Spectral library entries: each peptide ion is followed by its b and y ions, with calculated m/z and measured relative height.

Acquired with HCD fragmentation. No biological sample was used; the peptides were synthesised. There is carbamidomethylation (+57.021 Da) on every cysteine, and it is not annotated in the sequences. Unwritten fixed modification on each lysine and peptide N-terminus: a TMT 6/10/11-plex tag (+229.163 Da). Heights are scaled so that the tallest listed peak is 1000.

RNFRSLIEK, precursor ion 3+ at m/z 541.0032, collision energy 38
m/z: 376.276 | ab: 1000 | annotation: y1
m/z: 402.246 | ab: 400 | annotation: b4++
m/z: 505.318 | ab: 800 | annotation: y2
m/z: 618.402 | ab: 600 | annotation: y3
m/z: 623.367 | ab: 400 | annotation: b8++
m/z: 731.486 | ab: 400 | annotation: y4
m/z: 818.518 | ab: 400 | annotation: y5

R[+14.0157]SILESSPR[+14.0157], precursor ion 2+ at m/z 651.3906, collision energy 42
m/z: 189.135 | ab: 1000 | annotation: y1
m/z: 286.187 | ab: 420 | annotation: y2
m/z: 373.219 | ab: 100 | annotation: y3
m/z: 400.287 | ab: 160 | annotation: b1
m/z: 421.768 | ab: 370 | annotation: b5++
m/z: 460.251 | ab: 620 | annotation: y4
m/z: 465.285 | ab: 310 | annotation: b6++
m/z: 487.319 | ab: 50 | annotation: b2
m/z: 508.801 | ab: 120 | annotation: b7++
m/z: 589.294 | ab: 100 | annotation: y5
m/z: 600.403 | ab: 100 | annotation: b3
m/z: 702.378 | ab: 150 | annotation: y6
m/z: 815.462 | ab: 130 | annotation: y7
m/z: 842.530 | ab: 300 | annotation: b5
m/z: 902.494 | ab: 440 | annotation: y8
m/z: 929.562 | ab: 80 | annotation: b6
m/z: 1016.594 | ab: 270 | annotation: b7
m/z: 1113.646 | ab: 120 | annotation: b8

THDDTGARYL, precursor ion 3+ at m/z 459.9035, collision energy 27
m/z: 132.102 | ab: 30 | annotation: y1
m/z: 234.642 | ab: 330 | annotation: b2++
m/z: 292.156 | ab: 490 | annotation: b3++
m/z: 295.165 | ab: 20 | annotation: y2
m/z: 331.218 | ab: 50 | annotation: b1
m/z: 340.690 | ab: 30 | annotation: y6++
m/z: 349.669 | ab: 1000 | annotation: b4++
m/z: 400.193 | ab: 190 | annotation: b5++
m/z: 428.704 | ab: 70 | annotation: b6++
m/z: 451.266 | ab: 40 | annotation: y3
m/z: 464.222 | ab: 20 | annotation: b7++
m/z: 468.277 | ab: 180 | annotation: b2
m/z: 522.303 | ab: 100 | annotation: y4
m/z: 524.246 | ab: 10 | annotation: y9++
m/z: 542.273 | ab: 30 | annotation: b8++
m/z: 579.325 | ab: 510 | annotation: y5
m/z: 583.304 | ab: 40 | annotation: b3
m/z: 623.804 | ab: 10 | annotation: b9++
m/z: 680.373 | ab: 380 | annotation: y6
m/z: 698.331 | ab: 50 | annotation: b4
m/z: 795.400 | ab: 220 | annotation: y7
m/z: 910.427 | ab: 100 | annotation: y8

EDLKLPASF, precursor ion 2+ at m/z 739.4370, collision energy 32
m/z: 166.086 | ab: 20 | annotation: y1
m/z: 253.118 | ab: 60 | annotation: y2
m/z: 359.213 | ab: 150 | annotation: b1
m/z: 421.208 | ab: 210 | annotation: y4
m/z: 472.794 | ab: 410 | annotation: b4++
m/z: 474.240 | ab: 560 | annotation: b2
m/z: 529.337 | ab: 1000 | annotation: b5++
m/z: 534.292 | ab: 40 | annotation: y5
m/z: 577.863 | ab: 190 | annotation: b6++
m/z: 587.324 | ab: 100 | annotation: b3
m/z: 613.381 | ab: 700 | annotation: b7++
m/z: 656.897 | ab: 490 | annotation: b8++
m/z: 891.550 | ab: 110 | annotation: y6
m/z: 944.582 | ab: 250 | annotation: b4
m/z: 1004.634 | ab: 330 | annotation: y7
m/z: 1057.666 | ab: 260 | annotation: b5
m/z: 1119.661 | ab: 120 | annotation: y8

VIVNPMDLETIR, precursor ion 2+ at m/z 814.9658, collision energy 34
m/z: 175.119 | ab: 320 | annotation: y1
m/z: 288.203 | ab: 60 | annotation: y2
m/z: 329.239 | ab: 1000 | annotation: b1
m/z: 389.251 | ab: 210 | annotation: y3
m/z: 442.323 | ab: 720 | annotation: b2
m/z: 487.752 | ab: 10 | annotation: y8++
m/z: 518.293 | ab: 40 | annotation: y4
m/z: 541.391 | ab: 540 | annotation: b3
m/z: 631.377 | ab: 930 | annotation: y5
m/z: 655.434 | ab: 610 | annotation: b4
m/z: 746.404 | ab: 50 | annotation: y6
m/z: 752.487 | ab: 20 | annotation: b5
m/z: 877.445 | ab: 20 | annotation: y7
m/z: 883.527 | ab: 50 | annotation: b6
m/z: 974.498 | ab: 380 | annotation: y8
m/z: 998.554 | ab: 430 | annotation: b7
m/z: 1088.541 | ab: 300 | annotation: y9
m/z: 1111.638 | ab: 40 | annotation: b8
m/z: 1187.609 | ab: 310 | annotation: y10
m/z: 1240.681 | ab: 80 | annotation: b9
m/z: 1300.693 | ab: 420 | annotation: y11
m/z: 1341.729 | ab: 30 | annotation: b10

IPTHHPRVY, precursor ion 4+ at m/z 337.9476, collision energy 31
m/z: 182.081 | ab: 50 | annotation: y1
m/z: 267.655 | ab: 70 | annotation: y4++
m/z: 281.150 | ab: 20 | annotation: y2
m/z: 336.185 | ab: 90 | annotation: y5++
m/z: 343.254 | ab: 790 | annotation: b1
m/z: 404.714 | ab: 90 | annotation: y6++
m/z: 437.251 | ab: 130 | annotation: y3
m/z: 455.238 | ab: 40 | annotation: y7++
m/z: 503.764 | ab: 10 | annotation: y8++
m/z: 534.303 | ab: 1000 | annotation: y4
m/z: 541.355 | ab: 60 | annotation: b3
m/z: 671.362 | ab: 520 | annotation: y5
m/z: 678.414 | ab: 40 | annotation: b4
m/z: 808.421 | ab: 50 | annotation: y6
m/z: 909.469 | ab: 20 | annotation: y7

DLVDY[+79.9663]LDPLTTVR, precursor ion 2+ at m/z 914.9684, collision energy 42
m/z: 175.119 | ab: 230 | annotation: y1
m/z: 274.187 | ab: 60 | annotation: y2
m/z: 345.197 | ab: 530 | annotation: b1
m/z: 375.235 | ab: 50 | annotation: y3
m/z: 458.281 | ab: 270 | annotation: b2
m/z: 476.283 | ab: 50 | annotation: y4
m/z: 557.350 | ab: 140 | annotation: b3
m/z: 589.367 | ab: 10 | annotation: y5
m/z: 672.377 | ab: 340 | annotation: b4
m/z: 686.420 | ab: 1000 | annotation: y6
m/z: 801.446 | ab: 10 | annotation: y7
m/z: 915.406 | ab: 80 | annotation: b5
m/z: 1028.490 | ab: 20 | annotation: b6
m/z: 1143.517 | ab: 130 | annotation: b7
m/z: 1157.560 | ab: 20 | annotation: y9

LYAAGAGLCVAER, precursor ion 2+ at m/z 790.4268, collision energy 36
m/z: 175.119 | ab: 880 | annotation: y1
m/z: 304.162 | ab: 60 | annotation: y2
m/z: 343.254 | ab: 1000 | annotation: b1
m/z: 375.199 | ab: 110 | annotation: y3
m/z: 474.267 | ab: 90 | annotation: y4
m/z: 506.318 | ab: 540 | annotation: b2
m/z: 577.355 | ab: 500 | annotation: b3
m/z: 634.298 | ab: 70 | annotation: y5
m/z: 648.392 | ab: 330 | annotation: b4
m/z: 705.413 | ab: 310 | annotation: b5
m/z: 776.450 | ab: 230 | annotation: b6
m/z: 804.403 | ab: 180 | annotation: y7
m/z: 833.472 | ab: 560 | annotation: b7
m/z: 875.440 | ab: 90 | annotation: y8
m/z: 932.462 | ab: 440 | annotation: y9
m/z: 946.556 | ab: 300 | annotation: b8
m/z: 1003.499 | ab: 480 | annotation: y10
m/z: 1074.536 | ab: 670 | annotation: y11
m/z: 1106.587 | ab: 340 | annotation: b9
m/z: 1205.655 | ab: 100 | annotation: b10
m/z: 1237.599 | ab: 950 | annotation: y12
m/z: 1276.692 | ab: 90 | annotation: b11

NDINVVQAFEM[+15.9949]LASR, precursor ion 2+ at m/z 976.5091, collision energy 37
m/z: 175.119 | ab: 186 | annotation: y1
m/z: 262.151 | ab: 47 | annotation: y2
m/z: 333.188 | ab: 70 | annotation: y3
m/z: 344.213 | ab: 186 | annotation: b1
m/z: 446.272 | ab: 70 | annotation: y4
m/z: 459.240 | ab: 1000 | annotation: b2
m/z: 572.324 | ab: 233 | annotation: b3
m/z: 593.308 | ab: 23 | annotation: y5
m/z: 686.367 | ab: 512 | annotation: b4
m/z: 785.435 | ab: 442 | annotation: b5
m/z: 884.504 | ab: 326 | annotation: b6
m/z: 1012.562 | ab: 186 | annotation: b7
m/z: 1068.514 | ab: 23 | annotation: y9
m/z: 1083.600 | ab: 140 | annotation: b8
m/z: 1167.583 | ab: 23 | annotation: y10
m/z: 1230.668 | ab: 70 | annotation: b9
m/z: 1359.711 | ab: 70 | annotation: b10
m/z: 1493.778 | ab: 23 | annotation: y13

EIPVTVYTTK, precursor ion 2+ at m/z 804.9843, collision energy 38
m/z: 359.213 | ab: 1000 | annotation: b1
m/z: 376.276 | ab: 150 | annotation: y1
m/z: 472.297 | ab: 460 | annotation: b2
m/z: 477.323 | ab: 120 | annotation: y2
m/z: 569.350 | ab: 40 | annotation: b3
m/z: 578.371 | ab: 120 | annotation: y3
m/z: 668.418 | ab: 50 | annotation: b4
m/z: 741.434 | ab: 130 | annotation: y4
m/z: 769.466 | ab: 50 | annotation: b5
m/z: 840.503 | ab: 50 | annotation: y5
m/z: 868.534 | ab: 30 | annotation: b6
m/z: 941.551 | ab: 60 | annotation: y6
m/z: 1031.597 | ab: 20 | annotation: b7
m/z: 1040.619 | ab: 10 | annotation: y7
m/z: 1137.672 | ab: 160 | annotation: y8
m/z: 1250.756 | ab: 10 | annotation: y9

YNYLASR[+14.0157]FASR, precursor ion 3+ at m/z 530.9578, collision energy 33
m/z: 175.119 | ab: 630 | annotation: y1
m/z: 262.151 | ab: 60 | annotation: y2
m/z: 325.690 | ab: 30 | annotation: y5++
m/z: 333.188 | ab: 150 | annotation: y3
m/z: 369.206 | ab: 30 | annotation: y6++
m/z: 393.234 | ab: 170 | annotation: b1
m/z: 404.725 | ab: 20 | annotation: y7++
m/z: 461.267 | ab: 40 | annotation: y8++
m/z: 480.257 | ab: 540 | annotation: y4
m/z: 507.276 | ab: 1000 | annotation: b2
m/z: 542.799 | ab: 100 | annotation: y9++
m/z: 556.309 | ab: 110 | annotation: b7++
m/z: 599.820 | ab: 180 | annotation: y10++
m/z: 629.843 | ab: 30 | annotation: b8++
m/z: 665.361 | ab: 160 | annotation: b9++
m/z: 670.340 | ab: 910 | annotation: b3
m/z: 708.877 | ab: 350 | annotation: b10++
m/z: 783.424 | ab: 220 | annotation: b4
m/z: 854.461 | ab: 120 | annotation: b5
m/z: 941.493 | ab: 70 | annotation: b6